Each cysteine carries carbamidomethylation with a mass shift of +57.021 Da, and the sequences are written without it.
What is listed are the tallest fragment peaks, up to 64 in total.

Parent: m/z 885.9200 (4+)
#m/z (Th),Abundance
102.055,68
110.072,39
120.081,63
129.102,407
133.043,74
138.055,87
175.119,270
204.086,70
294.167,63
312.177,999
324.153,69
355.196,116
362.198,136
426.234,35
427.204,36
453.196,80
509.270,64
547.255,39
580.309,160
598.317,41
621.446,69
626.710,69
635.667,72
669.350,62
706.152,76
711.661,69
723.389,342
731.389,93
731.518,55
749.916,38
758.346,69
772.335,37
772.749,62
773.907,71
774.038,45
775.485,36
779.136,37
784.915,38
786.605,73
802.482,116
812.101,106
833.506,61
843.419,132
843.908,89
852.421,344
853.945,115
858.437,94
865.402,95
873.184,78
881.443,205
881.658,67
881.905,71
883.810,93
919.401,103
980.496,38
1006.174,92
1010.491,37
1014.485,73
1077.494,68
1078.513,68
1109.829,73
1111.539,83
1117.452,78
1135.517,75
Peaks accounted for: 175.119 [y1+ +R], 312.177 [y2+ +H], 427.204 [y3+ +D], 723.389 [y6+ +PAK], 362.198 [y6++], 881.443 [y8+ +GT], 1010.491 [y9+ +E], 1111.539 [y10+ +T], 919.401 [y17++], 865.402 [b8+], 852.421 [b17++], 1078.513 [b21++], 1135.517 [b23++ +GG], 294.167 [y2-H2O+], 547.255 [b5-NH3+], 843.419 [b17-H2O++], 843.908 [b17-NH3++], 881.658 [prec-NH3++++], 324.153 [int PPE], 453.196 [int PPEE], 102.055 [immonium E], 110.072 [immonium H], 120.081 [immonium F], 133.043 [immonium C(cam)], 881.905 [prec-NH3++++ 13C]
Top candidate: KSSFNVSDVARPEAAGSPPEEGGCTEGTPAKDHR - good
PTMs: only the fixed ones | Monoisotopic mass: 3539.6335 Da | Mass error: +4.9 ppm | Cleavages seen: 11 of 33 | Protein match: Rho GTPase-activating protein 45 (ARHGAP45, Q92619)

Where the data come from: Taxon: Homo sapiens. Sample conditions: material: peripheral blood mononuclear cells; treatment: inflammatory stimulation plus dexamethasone; extract: cytoplasmic proteins. The peptides result from digestion with trypsin. Fragmentation | HCD.